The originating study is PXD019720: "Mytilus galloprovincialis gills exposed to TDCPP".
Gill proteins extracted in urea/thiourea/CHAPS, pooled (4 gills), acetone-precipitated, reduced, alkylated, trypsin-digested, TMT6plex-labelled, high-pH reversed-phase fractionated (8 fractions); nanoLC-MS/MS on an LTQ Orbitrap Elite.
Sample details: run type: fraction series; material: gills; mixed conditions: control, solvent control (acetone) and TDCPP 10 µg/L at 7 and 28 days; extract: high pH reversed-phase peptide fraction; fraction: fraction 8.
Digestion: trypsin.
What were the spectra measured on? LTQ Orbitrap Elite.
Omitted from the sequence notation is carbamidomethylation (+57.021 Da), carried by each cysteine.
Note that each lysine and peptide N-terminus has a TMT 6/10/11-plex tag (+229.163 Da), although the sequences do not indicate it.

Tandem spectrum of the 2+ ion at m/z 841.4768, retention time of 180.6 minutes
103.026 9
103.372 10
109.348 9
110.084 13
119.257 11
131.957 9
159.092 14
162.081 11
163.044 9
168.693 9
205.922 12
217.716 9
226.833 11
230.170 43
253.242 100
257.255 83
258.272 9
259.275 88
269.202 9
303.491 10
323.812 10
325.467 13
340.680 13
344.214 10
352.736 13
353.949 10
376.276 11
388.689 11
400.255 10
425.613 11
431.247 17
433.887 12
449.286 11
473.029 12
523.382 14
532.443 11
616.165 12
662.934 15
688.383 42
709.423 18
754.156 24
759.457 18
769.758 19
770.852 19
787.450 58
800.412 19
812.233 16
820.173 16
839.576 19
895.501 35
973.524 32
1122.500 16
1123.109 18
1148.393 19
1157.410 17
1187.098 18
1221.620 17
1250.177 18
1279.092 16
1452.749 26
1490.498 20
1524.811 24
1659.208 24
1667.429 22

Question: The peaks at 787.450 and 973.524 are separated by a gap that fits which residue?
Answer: Gap of 186.074 observed, consistent with residue mass 186.079 for tryptophan (W).

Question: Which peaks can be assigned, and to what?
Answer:
376.276	y1
709.423	y3
895.501	y4
344.214	b1
431.247	b2
688.383	b5
787.450	b6
973.524	b7
759.457	a6
159.092	imm(W)
230.170	tag ion

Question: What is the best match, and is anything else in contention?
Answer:
- NSISGVWFWK (99%)